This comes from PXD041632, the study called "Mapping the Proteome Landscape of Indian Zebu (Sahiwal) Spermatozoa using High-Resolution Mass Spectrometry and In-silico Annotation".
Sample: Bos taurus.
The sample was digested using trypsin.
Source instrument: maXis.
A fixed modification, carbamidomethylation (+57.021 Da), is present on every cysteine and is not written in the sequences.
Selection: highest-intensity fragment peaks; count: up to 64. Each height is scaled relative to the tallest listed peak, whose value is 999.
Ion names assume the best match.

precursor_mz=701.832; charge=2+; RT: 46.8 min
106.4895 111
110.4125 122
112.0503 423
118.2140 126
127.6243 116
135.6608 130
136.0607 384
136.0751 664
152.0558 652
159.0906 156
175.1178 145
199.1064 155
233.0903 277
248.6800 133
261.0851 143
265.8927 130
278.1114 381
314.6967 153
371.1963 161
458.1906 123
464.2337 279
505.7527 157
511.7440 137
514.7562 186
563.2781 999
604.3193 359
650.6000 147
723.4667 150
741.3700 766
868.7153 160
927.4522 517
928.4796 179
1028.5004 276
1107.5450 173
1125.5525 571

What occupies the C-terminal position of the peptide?
R = arginine.

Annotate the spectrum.
* 175.1178 = y1
* 604.3193 = y5
* 741.3700 = y6
* 371.1963 = y6++
* 927.4522 = y7
* 464.2337 = y7++
* 1028.5004 = y8
* 514.7562 = y8++
* 1125.5525 = y9
* 563.2781 = y9++
* 278.1114 = b2
* 505.7527 = y8-H2O++
* 1107.5450 = y9-H2O
* 261.0851 = b2-NH3
* 199.1064 = internal PT
* 136.0751 = Y immonium
* 159.0906 = W immonium

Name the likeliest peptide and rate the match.
- YNPTWHCIVGR [99%]

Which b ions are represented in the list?
b2.

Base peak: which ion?
The ion at m/z 563.2781 is y9++, corresponding to the last 9 residues (PTWHCIVGR), charge 2+.